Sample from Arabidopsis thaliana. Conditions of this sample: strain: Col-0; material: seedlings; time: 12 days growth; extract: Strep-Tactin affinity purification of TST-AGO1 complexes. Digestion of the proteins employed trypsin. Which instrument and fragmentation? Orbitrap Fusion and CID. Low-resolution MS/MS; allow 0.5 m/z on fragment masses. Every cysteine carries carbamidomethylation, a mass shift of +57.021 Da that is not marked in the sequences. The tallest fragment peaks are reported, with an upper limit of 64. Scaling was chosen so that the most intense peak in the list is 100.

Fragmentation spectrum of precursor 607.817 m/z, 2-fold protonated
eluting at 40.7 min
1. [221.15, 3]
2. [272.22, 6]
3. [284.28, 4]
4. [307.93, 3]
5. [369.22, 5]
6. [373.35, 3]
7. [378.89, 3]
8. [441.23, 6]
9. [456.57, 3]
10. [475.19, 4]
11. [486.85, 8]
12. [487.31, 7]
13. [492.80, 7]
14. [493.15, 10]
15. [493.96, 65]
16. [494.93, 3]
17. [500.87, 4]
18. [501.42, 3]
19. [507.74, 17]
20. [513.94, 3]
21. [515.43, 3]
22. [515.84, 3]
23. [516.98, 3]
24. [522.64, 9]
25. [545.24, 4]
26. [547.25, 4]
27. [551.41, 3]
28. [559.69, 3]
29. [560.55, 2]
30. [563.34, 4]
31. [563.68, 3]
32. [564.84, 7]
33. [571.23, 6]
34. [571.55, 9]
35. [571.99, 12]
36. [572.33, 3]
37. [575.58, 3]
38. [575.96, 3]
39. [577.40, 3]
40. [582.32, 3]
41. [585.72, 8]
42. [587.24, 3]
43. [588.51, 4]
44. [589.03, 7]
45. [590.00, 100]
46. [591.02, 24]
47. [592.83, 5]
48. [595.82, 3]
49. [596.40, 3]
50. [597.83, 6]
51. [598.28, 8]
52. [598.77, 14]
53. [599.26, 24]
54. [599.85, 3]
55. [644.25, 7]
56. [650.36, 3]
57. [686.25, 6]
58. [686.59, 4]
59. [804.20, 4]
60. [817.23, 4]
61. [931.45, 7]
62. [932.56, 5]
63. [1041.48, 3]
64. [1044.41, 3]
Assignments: 272.22 = y2+ +PR, 373.35 = y3+ +T, 571.55 = y5+ +PT, 686.25 = y6+ +D, 817.23 = y7+ +M, 931.45 = y8+ +N, 1044.41 = y9+ +I, 522.64 = y9++, 284.28 = b3+ +VAI, 644.25 = b6+ +NMD, 598.77 = p-H2O++, 932.56 = y8+ 13C
Possible sequences: {"VAINMDPTTPR": "90%"}
Mods: none | Molecular formula: C51H87N15O17S | Calculated mass: 1213.6125 Da | Explained intensity: 15% | Bonds covered: 7 of 10 | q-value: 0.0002